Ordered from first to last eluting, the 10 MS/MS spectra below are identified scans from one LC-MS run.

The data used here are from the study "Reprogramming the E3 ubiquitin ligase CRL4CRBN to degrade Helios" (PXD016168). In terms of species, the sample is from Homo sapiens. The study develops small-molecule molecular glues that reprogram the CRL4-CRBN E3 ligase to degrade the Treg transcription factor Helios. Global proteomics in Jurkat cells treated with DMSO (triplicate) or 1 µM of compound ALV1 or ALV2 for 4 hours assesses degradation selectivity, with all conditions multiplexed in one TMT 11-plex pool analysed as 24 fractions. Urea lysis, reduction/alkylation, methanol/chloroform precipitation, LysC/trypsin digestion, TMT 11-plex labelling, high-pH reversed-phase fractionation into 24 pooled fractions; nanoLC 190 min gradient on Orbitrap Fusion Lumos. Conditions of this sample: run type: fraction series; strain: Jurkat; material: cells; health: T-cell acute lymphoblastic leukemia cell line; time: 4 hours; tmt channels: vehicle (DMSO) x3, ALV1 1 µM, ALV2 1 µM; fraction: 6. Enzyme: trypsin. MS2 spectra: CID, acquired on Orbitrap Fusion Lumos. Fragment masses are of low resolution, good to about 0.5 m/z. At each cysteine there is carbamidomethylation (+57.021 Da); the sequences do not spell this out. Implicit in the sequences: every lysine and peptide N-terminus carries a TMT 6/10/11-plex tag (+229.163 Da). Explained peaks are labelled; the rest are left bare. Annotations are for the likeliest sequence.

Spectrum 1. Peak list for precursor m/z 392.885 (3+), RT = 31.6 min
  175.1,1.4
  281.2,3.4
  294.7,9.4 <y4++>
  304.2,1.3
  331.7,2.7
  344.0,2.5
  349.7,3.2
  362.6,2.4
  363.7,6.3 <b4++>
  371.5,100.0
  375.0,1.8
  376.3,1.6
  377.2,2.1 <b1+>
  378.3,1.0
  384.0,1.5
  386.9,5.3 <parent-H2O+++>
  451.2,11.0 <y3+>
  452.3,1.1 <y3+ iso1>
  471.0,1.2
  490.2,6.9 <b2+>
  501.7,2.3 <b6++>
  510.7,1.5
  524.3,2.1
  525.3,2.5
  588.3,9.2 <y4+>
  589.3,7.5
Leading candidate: M(ox)LVHFER (secure, 99%)
Mods: oxidation on M1
Explained intensity: 28%
Observed mass: 1175.633 Da
Order not shown by the fragments: F5-E6

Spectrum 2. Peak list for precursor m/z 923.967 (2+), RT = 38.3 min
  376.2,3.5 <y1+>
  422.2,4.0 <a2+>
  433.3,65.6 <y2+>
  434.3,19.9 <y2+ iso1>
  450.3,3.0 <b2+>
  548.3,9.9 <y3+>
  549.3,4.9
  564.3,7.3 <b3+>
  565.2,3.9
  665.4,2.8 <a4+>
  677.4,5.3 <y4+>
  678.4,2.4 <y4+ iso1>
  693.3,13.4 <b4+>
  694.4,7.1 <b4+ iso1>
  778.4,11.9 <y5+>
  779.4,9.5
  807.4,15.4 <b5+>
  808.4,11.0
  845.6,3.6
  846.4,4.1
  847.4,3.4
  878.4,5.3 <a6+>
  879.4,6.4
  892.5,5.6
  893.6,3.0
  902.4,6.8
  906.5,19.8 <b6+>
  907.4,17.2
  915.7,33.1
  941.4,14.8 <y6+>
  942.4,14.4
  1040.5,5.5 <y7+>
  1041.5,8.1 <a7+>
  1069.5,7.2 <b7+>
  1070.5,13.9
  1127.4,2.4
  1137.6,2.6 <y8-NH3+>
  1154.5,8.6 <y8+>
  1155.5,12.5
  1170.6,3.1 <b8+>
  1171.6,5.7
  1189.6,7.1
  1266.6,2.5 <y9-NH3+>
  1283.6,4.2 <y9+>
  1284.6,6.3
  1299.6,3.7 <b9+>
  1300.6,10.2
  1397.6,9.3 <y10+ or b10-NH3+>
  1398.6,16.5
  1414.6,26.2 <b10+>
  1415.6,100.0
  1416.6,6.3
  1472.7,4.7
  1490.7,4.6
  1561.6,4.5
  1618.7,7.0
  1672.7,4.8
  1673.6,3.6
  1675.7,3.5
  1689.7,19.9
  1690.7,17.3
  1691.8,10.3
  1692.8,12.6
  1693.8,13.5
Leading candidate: GYNENVYTEDGK (secure, 99%)
Mods: only the fixed ones
Explained intensity: 41%
Observed mass: 1845.919 Da
Order not shown by the fragments: G1-Y2

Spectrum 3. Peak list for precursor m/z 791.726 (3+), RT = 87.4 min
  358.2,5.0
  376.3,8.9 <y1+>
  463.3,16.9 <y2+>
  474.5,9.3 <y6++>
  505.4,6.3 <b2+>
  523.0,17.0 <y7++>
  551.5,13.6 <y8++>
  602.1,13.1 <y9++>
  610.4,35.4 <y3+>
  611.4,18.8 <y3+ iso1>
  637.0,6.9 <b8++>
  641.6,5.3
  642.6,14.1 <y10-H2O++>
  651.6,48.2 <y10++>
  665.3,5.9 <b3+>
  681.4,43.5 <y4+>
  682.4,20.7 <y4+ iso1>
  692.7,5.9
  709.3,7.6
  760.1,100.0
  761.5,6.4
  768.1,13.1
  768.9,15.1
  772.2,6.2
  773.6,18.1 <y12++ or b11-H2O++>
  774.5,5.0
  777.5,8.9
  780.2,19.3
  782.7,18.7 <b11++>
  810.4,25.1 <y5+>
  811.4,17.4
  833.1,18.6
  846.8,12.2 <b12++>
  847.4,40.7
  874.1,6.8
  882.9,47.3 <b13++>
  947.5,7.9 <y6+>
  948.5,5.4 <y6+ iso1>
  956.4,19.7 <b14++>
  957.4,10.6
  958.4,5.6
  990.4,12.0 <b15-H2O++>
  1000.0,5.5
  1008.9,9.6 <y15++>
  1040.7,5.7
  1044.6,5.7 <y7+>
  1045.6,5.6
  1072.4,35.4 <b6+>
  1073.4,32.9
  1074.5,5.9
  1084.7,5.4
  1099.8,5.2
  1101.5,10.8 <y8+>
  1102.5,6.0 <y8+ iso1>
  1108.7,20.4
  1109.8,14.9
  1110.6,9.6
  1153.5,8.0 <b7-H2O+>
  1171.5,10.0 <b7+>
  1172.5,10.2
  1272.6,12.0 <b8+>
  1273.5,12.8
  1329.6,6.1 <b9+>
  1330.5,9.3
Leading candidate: QFCYEDVTGPHEAFSK (secure, 99%)
Mods: only the fixed ones
Explained intensity: 55%
Observed mass: 2372.156 Da
Order not shown by the fragments: Y4-D6

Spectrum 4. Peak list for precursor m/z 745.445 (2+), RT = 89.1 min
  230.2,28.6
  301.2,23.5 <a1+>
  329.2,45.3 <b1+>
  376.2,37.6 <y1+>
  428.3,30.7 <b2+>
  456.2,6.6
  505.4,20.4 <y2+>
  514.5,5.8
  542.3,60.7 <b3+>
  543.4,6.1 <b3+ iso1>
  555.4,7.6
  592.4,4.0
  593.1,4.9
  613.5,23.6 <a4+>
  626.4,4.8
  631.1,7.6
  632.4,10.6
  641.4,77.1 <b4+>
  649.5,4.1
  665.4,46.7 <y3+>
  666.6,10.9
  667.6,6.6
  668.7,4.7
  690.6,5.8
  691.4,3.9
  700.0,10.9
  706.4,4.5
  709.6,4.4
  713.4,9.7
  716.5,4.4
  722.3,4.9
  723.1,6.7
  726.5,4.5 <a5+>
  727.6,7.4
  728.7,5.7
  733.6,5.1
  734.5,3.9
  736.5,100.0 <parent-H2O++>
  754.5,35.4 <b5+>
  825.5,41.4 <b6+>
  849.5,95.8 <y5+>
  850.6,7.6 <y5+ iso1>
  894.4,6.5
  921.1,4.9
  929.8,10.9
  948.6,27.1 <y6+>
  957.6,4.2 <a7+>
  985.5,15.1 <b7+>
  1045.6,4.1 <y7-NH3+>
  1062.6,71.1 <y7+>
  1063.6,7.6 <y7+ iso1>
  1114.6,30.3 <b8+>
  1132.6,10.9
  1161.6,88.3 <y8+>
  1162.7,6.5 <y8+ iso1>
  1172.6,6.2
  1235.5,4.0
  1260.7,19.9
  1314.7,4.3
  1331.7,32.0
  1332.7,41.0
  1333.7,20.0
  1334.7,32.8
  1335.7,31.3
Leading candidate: VVNVLACEK (secure, 99%)
Mods: only the fixed ones
Explained intensity: 69%
Observed mass: 1488.875 Da
Order not shown by the fragments: none

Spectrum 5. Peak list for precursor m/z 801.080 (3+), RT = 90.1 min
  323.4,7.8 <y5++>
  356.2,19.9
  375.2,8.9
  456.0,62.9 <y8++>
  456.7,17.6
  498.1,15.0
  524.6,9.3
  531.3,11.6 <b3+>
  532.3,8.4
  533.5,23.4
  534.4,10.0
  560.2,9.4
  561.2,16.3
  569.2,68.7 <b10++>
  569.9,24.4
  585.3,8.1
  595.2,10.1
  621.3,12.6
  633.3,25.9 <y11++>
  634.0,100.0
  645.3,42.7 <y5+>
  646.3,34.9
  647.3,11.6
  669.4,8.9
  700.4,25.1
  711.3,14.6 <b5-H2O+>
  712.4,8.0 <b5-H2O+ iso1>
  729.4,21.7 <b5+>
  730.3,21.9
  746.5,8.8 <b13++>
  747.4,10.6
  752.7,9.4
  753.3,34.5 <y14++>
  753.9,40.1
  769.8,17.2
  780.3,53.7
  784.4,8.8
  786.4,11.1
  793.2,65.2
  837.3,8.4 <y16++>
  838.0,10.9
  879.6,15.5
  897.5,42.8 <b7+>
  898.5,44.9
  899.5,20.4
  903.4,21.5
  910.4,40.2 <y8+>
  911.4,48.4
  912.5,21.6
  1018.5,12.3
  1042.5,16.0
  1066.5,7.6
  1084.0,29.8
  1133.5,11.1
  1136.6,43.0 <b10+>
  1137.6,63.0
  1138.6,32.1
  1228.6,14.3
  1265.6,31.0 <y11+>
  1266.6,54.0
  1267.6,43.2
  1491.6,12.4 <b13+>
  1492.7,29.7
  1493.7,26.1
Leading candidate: EATPTPAPAAPEEPPAPPEFR (probable, 90%)
Mods: only the fixed ones
Explained intensity: 30%
Observed mass: 2400.218 Da
Order not shown by the fragments: E1-T3, P4-T5, P6-A7, P8-A10, P11-E13, P14-A16, P17-R21

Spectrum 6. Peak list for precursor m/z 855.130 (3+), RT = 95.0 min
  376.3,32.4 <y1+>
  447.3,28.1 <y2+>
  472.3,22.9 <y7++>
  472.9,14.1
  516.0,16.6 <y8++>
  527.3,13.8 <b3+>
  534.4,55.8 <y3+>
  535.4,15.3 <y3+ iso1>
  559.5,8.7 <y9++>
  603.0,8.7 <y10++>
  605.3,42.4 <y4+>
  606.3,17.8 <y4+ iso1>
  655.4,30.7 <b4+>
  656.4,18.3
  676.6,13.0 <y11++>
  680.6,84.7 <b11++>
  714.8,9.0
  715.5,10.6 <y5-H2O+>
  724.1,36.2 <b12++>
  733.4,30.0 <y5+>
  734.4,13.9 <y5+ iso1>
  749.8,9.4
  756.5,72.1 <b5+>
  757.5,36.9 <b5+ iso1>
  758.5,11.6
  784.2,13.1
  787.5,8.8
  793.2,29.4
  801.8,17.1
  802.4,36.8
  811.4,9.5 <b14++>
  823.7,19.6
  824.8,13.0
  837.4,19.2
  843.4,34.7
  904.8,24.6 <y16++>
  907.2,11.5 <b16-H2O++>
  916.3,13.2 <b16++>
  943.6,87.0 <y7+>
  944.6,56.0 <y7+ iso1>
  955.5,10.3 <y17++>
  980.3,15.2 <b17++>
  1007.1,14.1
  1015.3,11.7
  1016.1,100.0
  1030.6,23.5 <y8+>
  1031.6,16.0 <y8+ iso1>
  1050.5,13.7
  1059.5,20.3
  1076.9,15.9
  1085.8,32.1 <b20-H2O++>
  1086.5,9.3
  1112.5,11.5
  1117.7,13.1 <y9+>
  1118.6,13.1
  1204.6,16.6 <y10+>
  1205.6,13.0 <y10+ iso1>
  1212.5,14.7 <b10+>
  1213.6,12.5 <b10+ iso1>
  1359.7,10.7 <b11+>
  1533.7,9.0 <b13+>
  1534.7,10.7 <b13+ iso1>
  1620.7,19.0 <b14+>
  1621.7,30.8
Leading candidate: SPLQTPSSGQFSSSPIQASAK (secure, 99%)
Mods: only the fixed ones
Explained intensity: 67%
Observed mass: 2562.368 Da
Order not shown by the fragments: S1-L3, P6-Q10, P15-I16

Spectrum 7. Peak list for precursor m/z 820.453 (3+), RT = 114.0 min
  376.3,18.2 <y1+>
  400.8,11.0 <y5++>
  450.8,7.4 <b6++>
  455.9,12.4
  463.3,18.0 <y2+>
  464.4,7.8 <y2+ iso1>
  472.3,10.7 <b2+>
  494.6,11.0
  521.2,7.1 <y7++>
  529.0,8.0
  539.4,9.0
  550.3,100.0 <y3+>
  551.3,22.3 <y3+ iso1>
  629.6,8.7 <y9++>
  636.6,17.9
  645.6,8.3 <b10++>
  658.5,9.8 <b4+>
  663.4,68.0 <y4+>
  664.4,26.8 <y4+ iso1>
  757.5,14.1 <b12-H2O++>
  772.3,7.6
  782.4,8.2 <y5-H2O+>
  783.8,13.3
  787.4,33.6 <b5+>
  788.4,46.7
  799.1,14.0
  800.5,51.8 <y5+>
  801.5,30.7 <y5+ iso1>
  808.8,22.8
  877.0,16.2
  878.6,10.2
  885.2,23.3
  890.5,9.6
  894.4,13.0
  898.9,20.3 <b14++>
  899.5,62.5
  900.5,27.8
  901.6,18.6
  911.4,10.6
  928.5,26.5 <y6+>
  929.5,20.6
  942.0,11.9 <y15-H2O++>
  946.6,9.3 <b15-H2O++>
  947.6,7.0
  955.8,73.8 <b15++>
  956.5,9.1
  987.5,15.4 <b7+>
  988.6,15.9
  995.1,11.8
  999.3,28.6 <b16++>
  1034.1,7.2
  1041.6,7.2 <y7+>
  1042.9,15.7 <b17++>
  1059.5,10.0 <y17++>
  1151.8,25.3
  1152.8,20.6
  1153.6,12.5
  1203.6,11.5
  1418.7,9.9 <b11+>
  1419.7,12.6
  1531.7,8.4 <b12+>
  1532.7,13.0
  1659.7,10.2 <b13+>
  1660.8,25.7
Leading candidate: LESVELSSQSEIQHLSSK (secure, 99%)
Mods: only the fixed ones
Explained intensity: 56%
Observed mass: 2458.337 Da
Order not shown by the fragments: S3-V4, S8-Q9

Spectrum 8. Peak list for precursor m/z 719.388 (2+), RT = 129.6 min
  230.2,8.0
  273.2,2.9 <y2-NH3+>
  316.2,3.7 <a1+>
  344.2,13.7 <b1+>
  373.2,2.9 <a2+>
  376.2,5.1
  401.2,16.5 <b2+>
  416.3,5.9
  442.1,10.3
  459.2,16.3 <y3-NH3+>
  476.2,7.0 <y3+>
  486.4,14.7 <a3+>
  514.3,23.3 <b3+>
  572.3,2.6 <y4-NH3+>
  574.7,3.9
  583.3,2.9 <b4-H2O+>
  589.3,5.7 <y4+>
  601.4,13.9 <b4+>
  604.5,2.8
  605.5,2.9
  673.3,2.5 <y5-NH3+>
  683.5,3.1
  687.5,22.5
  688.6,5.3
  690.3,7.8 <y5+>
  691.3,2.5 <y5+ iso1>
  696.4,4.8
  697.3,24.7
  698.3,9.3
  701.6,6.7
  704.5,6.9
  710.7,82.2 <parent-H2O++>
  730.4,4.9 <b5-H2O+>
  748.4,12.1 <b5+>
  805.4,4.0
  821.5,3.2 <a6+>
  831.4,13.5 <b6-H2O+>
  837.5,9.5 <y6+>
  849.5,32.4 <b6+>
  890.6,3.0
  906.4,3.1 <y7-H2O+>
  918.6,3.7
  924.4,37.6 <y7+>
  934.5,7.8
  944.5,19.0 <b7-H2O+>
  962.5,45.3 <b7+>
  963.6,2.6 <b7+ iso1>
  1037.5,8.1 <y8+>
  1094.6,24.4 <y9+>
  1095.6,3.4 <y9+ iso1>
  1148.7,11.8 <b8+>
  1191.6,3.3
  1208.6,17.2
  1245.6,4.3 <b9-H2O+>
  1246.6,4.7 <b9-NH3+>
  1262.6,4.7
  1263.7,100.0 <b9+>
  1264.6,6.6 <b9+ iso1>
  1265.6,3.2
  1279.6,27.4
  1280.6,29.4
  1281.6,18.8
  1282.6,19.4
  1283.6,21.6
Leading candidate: NGISFTIWDR (secure, 99%)
Mods: only the fixed ones
Explained intensity: 67%
Observed mass: 1436.761 Da
Order not shown by the fragments: none

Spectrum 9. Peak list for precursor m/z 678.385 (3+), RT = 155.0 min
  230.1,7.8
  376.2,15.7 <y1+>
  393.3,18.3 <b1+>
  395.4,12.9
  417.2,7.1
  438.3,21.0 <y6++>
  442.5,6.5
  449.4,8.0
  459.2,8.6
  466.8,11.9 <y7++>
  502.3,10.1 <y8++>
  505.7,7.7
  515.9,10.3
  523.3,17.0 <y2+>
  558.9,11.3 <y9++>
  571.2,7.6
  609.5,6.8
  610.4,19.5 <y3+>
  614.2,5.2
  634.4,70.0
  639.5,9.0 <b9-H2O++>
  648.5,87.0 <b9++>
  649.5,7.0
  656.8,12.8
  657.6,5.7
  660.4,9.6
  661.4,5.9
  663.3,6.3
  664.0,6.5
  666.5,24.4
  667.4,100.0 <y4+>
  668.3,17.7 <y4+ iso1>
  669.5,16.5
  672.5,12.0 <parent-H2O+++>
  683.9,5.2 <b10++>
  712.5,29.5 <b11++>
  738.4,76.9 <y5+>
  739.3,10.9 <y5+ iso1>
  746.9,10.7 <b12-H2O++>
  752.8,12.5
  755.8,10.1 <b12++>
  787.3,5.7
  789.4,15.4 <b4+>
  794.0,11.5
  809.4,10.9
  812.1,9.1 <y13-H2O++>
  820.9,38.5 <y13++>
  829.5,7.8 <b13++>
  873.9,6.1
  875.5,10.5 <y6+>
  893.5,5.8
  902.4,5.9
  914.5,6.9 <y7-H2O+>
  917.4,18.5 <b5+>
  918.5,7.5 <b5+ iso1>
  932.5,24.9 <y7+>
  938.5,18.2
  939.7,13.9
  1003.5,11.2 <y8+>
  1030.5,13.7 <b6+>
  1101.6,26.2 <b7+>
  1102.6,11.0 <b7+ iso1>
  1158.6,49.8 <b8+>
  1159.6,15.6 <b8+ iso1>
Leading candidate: YPWIQLAGHAGSFK (secure, 99%)
Mods: only the fixed ones
Explained intensity: 69%
Observed mass: 2032.133 Da
Order not shown by the fragments: P2-I4

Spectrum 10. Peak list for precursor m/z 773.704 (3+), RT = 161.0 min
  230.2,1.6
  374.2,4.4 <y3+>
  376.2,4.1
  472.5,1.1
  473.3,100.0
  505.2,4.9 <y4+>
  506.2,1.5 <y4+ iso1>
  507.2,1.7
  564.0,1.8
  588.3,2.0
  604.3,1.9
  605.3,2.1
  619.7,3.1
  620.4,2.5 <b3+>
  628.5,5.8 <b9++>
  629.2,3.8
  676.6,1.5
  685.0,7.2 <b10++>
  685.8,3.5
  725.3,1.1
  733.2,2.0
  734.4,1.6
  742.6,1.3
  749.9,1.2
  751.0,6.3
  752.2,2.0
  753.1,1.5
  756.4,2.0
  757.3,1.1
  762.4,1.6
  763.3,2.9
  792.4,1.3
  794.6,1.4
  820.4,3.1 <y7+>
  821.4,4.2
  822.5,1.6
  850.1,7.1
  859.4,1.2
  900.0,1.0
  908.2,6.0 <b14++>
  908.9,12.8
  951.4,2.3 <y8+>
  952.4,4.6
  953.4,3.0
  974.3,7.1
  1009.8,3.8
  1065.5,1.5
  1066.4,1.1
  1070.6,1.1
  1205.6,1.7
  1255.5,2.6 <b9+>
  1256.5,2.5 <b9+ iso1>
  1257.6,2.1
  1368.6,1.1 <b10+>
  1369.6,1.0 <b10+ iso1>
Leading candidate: YNLGDYNGEIMSEVMAQR (probable, 90%)
Mods: only the fixed ones
Explained intensity: 18%
Observed mass: 2318.090 Da
Order not shown by the fragments: Y1-L3, G4-E9, S12-V14, A16-R18